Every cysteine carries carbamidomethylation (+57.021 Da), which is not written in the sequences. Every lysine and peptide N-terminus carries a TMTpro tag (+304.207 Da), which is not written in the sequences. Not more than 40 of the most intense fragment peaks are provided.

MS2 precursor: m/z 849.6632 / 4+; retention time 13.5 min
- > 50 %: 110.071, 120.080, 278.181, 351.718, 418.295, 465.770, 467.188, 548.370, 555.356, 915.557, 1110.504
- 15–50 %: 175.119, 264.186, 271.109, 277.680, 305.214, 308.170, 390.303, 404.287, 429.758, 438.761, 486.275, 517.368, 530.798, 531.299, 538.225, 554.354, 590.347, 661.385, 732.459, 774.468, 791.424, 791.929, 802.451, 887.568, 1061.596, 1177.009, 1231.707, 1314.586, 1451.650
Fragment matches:
- 110.07: imm. H
- 120.08: imm. F
- 175.12: y1
- 278.18: b2++
- 305.21: cleaved tag
- 351.72: b3++
- 390.30: a1
- 418.30: b1
- 465.77: b5++
- 555.36: b2
- 1110.50: y8
- 1177.01: y20++
- 1314.59: y10
- 1451.65: y11
Candidate: LHFVELGSGPAVCLCHGFPESWYSWR
Probability correct: 0.90
Mods: only the fixed ones
Elemental formula: C151[13C]7H224N38[15N]2O40S2
Calculated monoisotopic mass: 3394.6340 Da
Matched intensity: 50%
Bonds covered: 9 of 25
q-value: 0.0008
From protein: Bifunctional epoxide hydrolase 2 (EPHX2, P34913)
Location: 250-275
Neutral mass: 3394.624 Da

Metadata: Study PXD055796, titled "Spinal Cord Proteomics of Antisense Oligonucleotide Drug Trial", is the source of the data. The sample comes from Homo sapiens. Experimental condition: run type: fraction series; material: spinal cord tissue; extract: high-pH reversed-phase peptide fraction; fraction: 24. Proteolysis was carried out with trypsin. Fragmentation was carried out by HCD, with Orbitrap Astral as the instrument.